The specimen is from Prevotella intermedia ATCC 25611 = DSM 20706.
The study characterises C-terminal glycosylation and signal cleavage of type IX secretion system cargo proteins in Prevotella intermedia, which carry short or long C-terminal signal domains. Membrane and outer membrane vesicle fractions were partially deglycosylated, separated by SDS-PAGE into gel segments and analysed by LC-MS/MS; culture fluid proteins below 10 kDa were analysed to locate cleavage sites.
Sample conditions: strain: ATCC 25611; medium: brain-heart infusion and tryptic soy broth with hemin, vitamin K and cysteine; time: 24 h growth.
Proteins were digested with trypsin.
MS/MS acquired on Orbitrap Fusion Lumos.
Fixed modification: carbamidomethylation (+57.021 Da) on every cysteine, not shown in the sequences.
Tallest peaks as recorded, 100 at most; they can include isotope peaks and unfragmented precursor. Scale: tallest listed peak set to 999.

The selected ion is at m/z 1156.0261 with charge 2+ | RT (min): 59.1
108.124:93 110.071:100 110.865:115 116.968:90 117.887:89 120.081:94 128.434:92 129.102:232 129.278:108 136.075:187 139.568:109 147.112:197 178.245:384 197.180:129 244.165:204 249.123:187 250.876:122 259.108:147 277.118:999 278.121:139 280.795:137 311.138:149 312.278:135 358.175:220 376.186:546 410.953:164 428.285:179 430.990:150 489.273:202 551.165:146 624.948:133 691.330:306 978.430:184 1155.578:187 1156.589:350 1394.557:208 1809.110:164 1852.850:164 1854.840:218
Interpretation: [+42.0106]-YAVLSDILGDEDHLGDM[+15.9949]DFK
Match probability: 35%
Other contenders: none close
Measured neutral mass: 2310.038 Da
Marked peaks: 110.071 is immonium H, 120.081 is immonium F, 129.102 is y1-H2O, 136.075 is immonium Y, 147.112 is y1, 249.123 is a2, 259.108 is b2-H2O, 277.118 is b2, 278.121 is b2 iso1, 358.175 is b3-H2O, 376.186 is b3, 489.273 is b4, 691.330 is b6, 978.430 is y8, 1394.557 is y12